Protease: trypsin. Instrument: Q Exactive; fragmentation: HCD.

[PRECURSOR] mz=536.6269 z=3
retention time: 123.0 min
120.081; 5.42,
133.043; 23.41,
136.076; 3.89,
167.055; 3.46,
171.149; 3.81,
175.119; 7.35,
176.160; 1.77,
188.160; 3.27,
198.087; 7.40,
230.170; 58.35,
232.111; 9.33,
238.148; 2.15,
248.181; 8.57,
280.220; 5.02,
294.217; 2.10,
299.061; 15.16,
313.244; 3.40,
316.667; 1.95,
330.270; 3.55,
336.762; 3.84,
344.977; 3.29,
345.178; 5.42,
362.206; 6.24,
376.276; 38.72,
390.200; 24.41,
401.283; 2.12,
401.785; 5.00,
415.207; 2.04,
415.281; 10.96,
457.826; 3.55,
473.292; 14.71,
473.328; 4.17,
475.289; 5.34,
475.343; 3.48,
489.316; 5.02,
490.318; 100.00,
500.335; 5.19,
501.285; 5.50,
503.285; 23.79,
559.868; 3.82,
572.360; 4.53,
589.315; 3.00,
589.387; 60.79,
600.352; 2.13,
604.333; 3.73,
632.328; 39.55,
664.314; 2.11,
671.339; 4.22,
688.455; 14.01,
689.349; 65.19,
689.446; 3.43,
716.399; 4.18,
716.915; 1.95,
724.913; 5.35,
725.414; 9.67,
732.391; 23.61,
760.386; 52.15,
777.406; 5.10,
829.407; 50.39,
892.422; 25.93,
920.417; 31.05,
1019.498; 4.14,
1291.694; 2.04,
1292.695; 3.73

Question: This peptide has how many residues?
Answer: Its length is 10 residues.

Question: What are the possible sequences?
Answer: [+229.1629]-C[+57.0215]LEGAC[+57.0215]VVNK[+229.1629], very high

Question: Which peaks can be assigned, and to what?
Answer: [(490.318, "y2"), (689.349, "b4"), (589.387, "y3"), (230.170, "whole tag"), (760.386, "b5"), (632.328, "b3"), (376.276, "y1"), (920.417, "b6"), (892.422, "a6"), (390.200, "b1"), (503.285, "b2"), (732.391, "a5"), (133.043, "imm C(cam)"), (473.292, "y2-NH3"), (688.455, "y4"), (362.206, "a1"), (475.289, "a2"), (572.360, "y3-NH3"), (671.339, "b4-H2O"), (604.333, "a3")]

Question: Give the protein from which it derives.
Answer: Prolow-density lipoprotein receptor-related protein 1 (LRP1, Q07954), residues 4347 to 4356.

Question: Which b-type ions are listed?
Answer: b1, b2, b3, b4, b5 and b6.

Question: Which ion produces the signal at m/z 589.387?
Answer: Ion: y3. m/z: 589.387. Corresponds to the last 3 residues (VNK), charge 1+.